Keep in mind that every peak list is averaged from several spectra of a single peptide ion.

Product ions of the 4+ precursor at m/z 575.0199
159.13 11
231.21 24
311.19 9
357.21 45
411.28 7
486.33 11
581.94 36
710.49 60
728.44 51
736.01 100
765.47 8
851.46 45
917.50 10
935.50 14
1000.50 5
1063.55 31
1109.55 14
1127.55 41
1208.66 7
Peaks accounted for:
851.46 y(6)
1127.55 y(8) +EM[+15.9949]
736.01 y(11)(2+) +MLV
728.44 b(6)
1109.55 y(8)-18
1208.66 y(9)-18
710.49 b(6)-18
231.21 a(2)
159.13 Imm-W
Peptide candidates:
* EELENLVMLVEM[+15.9949]WDEHHK, long shot
* EELENLVM[+15.9949]LVEMWDEHHK, long shot

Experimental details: The analysed material came from Zea mays. Fragmentation = HCD. The fragment scans are low resolution (about ±0.5 m/z).